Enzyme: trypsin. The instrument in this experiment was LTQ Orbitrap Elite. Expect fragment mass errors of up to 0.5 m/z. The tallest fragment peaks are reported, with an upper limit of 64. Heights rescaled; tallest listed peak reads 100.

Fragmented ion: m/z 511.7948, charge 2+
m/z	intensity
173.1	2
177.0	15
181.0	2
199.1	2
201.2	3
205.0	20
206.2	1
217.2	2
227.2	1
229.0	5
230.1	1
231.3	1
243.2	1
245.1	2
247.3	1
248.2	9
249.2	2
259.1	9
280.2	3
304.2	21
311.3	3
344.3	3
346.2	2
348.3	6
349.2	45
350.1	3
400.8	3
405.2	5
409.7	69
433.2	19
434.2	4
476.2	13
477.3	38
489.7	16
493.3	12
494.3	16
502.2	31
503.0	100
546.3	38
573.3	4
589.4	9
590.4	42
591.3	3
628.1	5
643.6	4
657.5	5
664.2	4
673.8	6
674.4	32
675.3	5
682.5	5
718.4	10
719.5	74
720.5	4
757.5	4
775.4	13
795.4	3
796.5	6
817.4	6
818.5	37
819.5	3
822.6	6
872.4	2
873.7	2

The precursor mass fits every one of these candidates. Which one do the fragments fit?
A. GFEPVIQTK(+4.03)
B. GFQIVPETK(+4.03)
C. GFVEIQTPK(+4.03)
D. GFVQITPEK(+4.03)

C fits best. Matched b and y ions: 7 for A, 5 for B, 14 for C and 8 for D.

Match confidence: 0.99
Explained peaks: prec-H2O++ 503.0; y_6 719.5; y_7++ 409.7; y_3 349.2; y_5 590.4; y_4 477.3; b_5 546.3; y_7 818.5; b_6 674.4; b_3 304.2; b_2 205.0; b_4 433.2; a_2 177.0; b_7 775.4; y_2 248.2; b_6 iso1 675.3; a_4 405.2; b_6-NH3 657.5; y_6 iso1 720.5; y_5-NH3 573.3; b_4 iso1 434.2; b_7-H2O 757.5; y_5 iso1 591.3; y_3 iso1 350.1; y_7 iso1 819.5; b_8 872.4